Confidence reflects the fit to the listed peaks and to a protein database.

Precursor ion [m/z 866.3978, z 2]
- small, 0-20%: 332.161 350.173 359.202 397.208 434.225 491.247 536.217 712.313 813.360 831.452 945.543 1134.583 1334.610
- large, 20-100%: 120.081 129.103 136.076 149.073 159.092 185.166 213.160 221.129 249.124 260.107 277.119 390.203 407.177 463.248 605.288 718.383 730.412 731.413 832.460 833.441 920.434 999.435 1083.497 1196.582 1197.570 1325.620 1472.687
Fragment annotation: 120.08: immonium F, 129.10: y1-H2O, 136.08: immonium Y, 249.12: int(FE-CO), 260.11: b2, 277.12: int(FE), 390.20: int(FEL), 407.18: b3, 491.25: y4, 536.22: b4, 605.29: y5, 718.38: y6, 920.43: y8, 1083.50: y9, 1196.58: y10, 1325.62: y11, 1472.69: y12
Possible peptides:
1. MQFELYSDLNSEQK: almost certain
Mods: none
Formula: C75H114N18O27S
Matched intensity: 55%
Bonds covered: 8 of 13
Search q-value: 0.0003
From protein: Dynamin-like protein (PF3D7_1145400, Q8IHR4)
Protein positions: 658-671
Organism: Plasmodium falciparum
Observed mass: 1730.781 Da
Order not shown by the fragments: M1-Q2, S7-D8, S11-K14

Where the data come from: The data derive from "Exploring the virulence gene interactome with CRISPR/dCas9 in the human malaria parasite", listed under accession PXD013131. The material is from Plasmodium falciparum 3D7. Sample details: strain: 3D7. The digesting enzyme was trypsin. Instrument: Q Exactive HF-X, HCD.